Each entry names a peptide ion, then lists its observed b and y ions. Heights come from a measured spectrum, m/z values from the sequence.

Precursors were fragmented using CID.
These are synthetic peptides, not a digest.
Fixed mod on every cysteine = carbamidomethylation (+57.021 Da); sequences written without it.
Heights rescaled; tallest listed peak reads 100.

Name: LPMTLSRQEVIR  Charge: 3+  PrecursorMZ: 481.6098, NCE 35
175.119; 0.2 y1
211.144; 2.5 b2
258.661; 0.1 y4^2
288.203; 0.2 y2
342.185; 0.5 b3
387.271; 0.9 y3
400.228; 1.5 b7^2
400.741; 1.5 y6^2
443.232; 0.6 b4
444.257; 100.0 y7^2
464.258; 0.8 b8^2
500.799; 5.3 y8^2
516.314; 0.4 y4
528.779; 0.9 b9^2
551.322; 10.3 y9^2
556.316; 0.6 b5
578.313; 0.6 b10^2
616.843; 26.4 y10^2
634.855; 0.1 b11^2
643.348; 0.1 b6
644.373; 0.8 y5
665.369; 35.9 y11^2
799.449; 0.1 b7
800.474; 0.1 y6
927.508; 0.1 b8
1056.551; 0.1 b9
1155.619; 0.1 b10

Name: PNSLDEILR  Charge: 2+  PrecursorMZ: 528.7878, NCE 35
175.119; 8.7 y1
212.103; 35.1 b2
265.668; 0.1 y4^2
288.203; 12.0 y2
299.135; 17.2 b3
323.182; 0.5 y5^2
379.724; 0.7 y6^2
401.287; 19.8 y3
412.219; 8.0 b4
423.240; 1.6 y7^2
480.261; 2.0 y8^2
645.357; 70.5 y5
656.289; 2.9 b6
758.441; 29.6 y6
769.373; 3.0 b7
845.473; 100.0 y7
882.457; 6.9 b8
959.516; 27.2 y8

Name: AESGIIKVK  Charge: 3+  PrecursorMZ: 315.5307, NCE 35
147.113; 3.5 y1
187.642; 0.6 y3^2
201.087; 58.6 b2
246.181; 3.0 y2
288.119; 1.4 b3
345.140; 1.3 b4
350.205; 0.5 b7^2
372.753; 100.0 y7^2
399.740; 1.9 b8^2
437.274; 94.7 y8^2
458.225; 3.4 b5
487.360; 17.8 y4
571.309; 0.4 b6
600.444; 1.8 y5
657.466; 0.7 y6
699.404; 0.1 b7
744.498; 0.1 y7

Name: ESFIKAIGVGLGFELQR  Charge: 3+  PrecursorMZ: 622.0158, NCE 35
175.119; 0.6 y1
217.082; 0.5 b2
273.156; 0.4 y4^2
303.168; 13.4 b5^2
303.178; 13.4 y2
346.690; 7.9 y5^2
364.150; 1.4 b3
375.201; 12.3 y6^2
395.229; 0.3 b7^2
416.262; 26.1 y3
431.743; 10.5 y7^2
460.253; 14.6 y8^2
473.274; 2.1 b9^2
477.234; 4.1 b4
501.785; 13.2 b10^2
509.788; 4.4 y9^2
538.298; 9.9 y10^2
545.304; 44.1 y4
558.327; 33.7 b11^2
586.837; 16.0 b12^2
605.329; 4.5 b5
630.359; 0.3 y12^2
660.372; 13.3 b13^2
676.366; 1.8 b6
692.373; 47.9 y5
694.406; 8.7 y13^2
724.893; 10.6 b14^2
749.394; 100.0 y6
781.435; 15.5 b15^2
789.451; 8.4 b7
824.483; 6.5 y15^2
845.464; 18.0 b16^2
846.472; 11.9 b8
862.478; 4.3 y7
919.500; 13.6 y8
945.540; 9.4 b9
1002.562; 16.4 b10
1018.568; 0.7 y9
1075.589; 0.7 y10
1115.646; 3.0 b11
1172.667; 3.2 b12
1188.674; 0.2 y11
1319.736; 0.1 b13
1561.862; 0.1 b15

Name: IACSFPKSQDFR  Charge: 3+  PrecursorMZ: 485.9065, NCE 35
175.119; 0.6 y1
185.128; 10.0 b2
219.111; 0.2 y3^2
283.140; 0.1 y4^2
322.187; 27.9 y2
326.656; 0.7 y5^2
345.159; 9.1 b3
390.704; 0.5 y6^2
402.707; 0.7 b7^2
432.191; 1.0 b4
437.214; 1.1 y3
439.230; 8.3 y7^2
446.223; 0.3 b8^2
510.253; 0.3 b9^2
512.764; 6.0 y8^2
556.280; 21.1 y9^2
565.273; 0.7 y4
567.766; 17.4 b10^2
579.260; 2.8 b5
636.296; 100.0 y10^2
652.305; 1.4 y5
671.814; 39.5 y11^2
676.312; 0.5 b6
780.400; 0.2 y6
804.407; 0.3 b7
877.453; 0.6 y7
891.439; 0.1 b8
1111.553; 0.1 y9
1134.525; 0.1 b10

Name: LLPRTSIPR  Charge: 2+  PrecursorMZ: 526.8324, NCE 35
175.119; 15.1 y1
227.175; 10.1 b2
272.172; 23.5 y2
287.171; 0.2 y5^2
291.192; 0.2 b5^2
324.228; 0.8 b3
365.222; 2.9 y6^2
385.256; 6.6 y3
391.250; 1.7 b7^2
413.748; 100.0 y7^2
439.777; 2.6 b8^2
470.290; 15.5 y8^2
472.288; 16.0 y4
480.329; 10.4 b4
573.336; 49.0 y5
581.377; 2.9 b5
668.409; 12.6 b6
729.437; 1.2 y6
781.493; 77.0 b7
826.489; 14.7 y7
878.546; 22.2 b8
939.573; 0.3 y8

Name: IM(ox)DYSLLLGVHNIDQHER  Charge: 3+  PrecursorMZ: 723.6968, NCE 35
221.114; 0.1 y3^2
261.127; 1.6 b2
285.143; 0.3 y4^2
304.162; 0.3 y2
376.154; 3.3 b3
399.199; 0.4 y6^2
441.220; 0.7 y3
456.220; 0.6 y7^2
524.750; 4.7 y8^2
539.217; 3.5 b4
569.279; 6.0 y4
574.284; 1.5 y9^2
602.794; 10.9 y10^2
626.249; 0.8 b5
659.337; 10.6 y11^2
684.306; 2.4 y5
715.879; 8.8 y12^2
739.333; 0.9 b6
743.392; 1.3 b13^2
772.421; 7.0 y13^2
797.390; 1.1 y6
800.906; 3.8 b14^2
815.937; 21.7 y14^2
852.417; 1.5 b7
897.468; 16.1 y15^2
911.433; 3.0 y7
933.464; 0.7 b16^2
954.982; 100.0 y16^2
965.501; 2.1 b8
997.986; 1.9 b17^2
1022.523; 1.1 b9
1028.500; 17.3 y17^2
1048.492; 2.4 y8
1121.591; 0.1 b10
1147.560; 0.8 y9
1204.582; 2.2 y10
1258.650; 0.1 b11
1317.666; 0.9 y11
1372.693; 0.1 b12
1430.750; 0.1 y12
1543.834; 0.1 y13

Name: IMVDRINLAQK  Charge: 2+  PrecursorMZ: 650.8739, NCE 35
245.132; 17.2 b2
275.171; 11.2 y2
287.171; 4.4 y5^2
308.168; 0.3 b5^2
344.200; 5.2 b3
346.208; 22.9 y3
421.731; 27.8 b7^2
421.764; 27.8 y7^2
459.227; 39.1 b4
459.293; 39.1 y4
478.273; 13.2 b8^2
479.277; 12.0 y8^2
513.792; 3.1 b9^2
528.812; 23.5 y9^2
573.336; 33.3 y5
577.821; 32.4 b10^2
594.332; 65.2 y10^2
615.328; 45.7 b5
686.420; 11.5 y6
728.412; 21.1 b6
842.455; 80.3 b7
842.521; 80.3 y7
955.539; 49.5 b8
957.548; 17.4 y8
1026.576; 100.0 b9
1056.616; 34.0 y9
1154.635; 72.1 b10
1187.656; 2.9 y10